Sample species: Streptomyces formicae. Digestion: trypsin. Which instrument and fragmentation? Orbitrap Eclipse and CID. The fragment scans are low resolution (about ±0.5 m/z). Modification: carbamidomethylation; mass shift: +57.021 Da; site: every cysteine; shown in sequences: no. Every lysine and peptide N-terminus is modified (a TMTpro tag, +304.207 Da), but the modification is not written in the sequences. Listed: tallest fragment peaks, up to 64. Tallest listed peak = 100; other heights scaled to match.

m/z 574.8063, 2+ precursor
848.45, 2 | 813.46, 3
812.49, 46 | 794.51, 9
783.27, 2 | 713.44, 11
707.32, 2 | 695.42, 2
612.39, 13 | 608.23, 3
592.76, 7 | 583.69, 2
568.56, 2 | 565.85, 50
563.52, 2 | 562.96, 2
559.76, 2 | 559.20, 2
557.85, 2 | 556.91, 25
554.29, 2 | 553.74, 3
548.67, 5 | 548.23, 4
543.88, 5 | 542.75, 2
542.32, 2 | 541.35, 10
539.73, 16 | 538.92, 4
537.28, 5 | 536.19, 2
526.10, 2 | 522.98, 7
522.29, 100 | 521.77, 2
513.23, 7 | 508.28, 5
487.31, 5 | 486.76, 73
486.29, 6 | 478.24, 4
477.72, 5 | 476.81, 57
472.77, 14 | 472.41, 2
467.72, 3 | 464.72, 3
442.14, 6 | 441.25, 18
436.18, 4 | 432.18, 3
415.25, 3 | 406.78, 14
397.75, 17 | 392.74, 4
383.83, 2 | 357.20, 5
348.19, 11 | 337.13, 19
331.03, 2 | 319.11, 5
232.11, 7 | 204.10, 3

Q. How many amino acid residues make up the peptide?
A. The peptide is 8 residues long.

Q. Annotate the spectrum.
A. y3 +CAS at 337.13, y4 +V at 436.18, y5 +T at 537.28, y6 +A at 608.23, y7 +V at 707.32, b2 +HV at 541.35, b3 +A at 612.39, b4 +T at 713.44, b5 +V at 812.49, b5^2 at 406.78, b6^2 +C at 486.76, b7^2 +A at 522.29, y3-H2O at 319.11, b4-H2O at 695.42, b5-H2O at 794.51, prec-H2O^2 at 565.85, b2 isotope at 542.32, b5 isotope at 813.46

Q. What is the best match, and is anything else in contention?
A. HVATVCAS
ID confidence: 99%

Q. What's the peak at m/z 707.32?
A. mz=707.32; ion=y7; description=the last 7 residues (VATVCAS), charge 1+

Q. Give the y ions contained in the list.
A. y3, y4, y5, y6 and y7.

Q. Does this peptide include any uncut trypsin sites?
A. None were missed.

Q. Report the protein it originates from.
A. Aldehyde dehydrogenase (KY5_4437, A0A291QDC7), residues 238 to 245.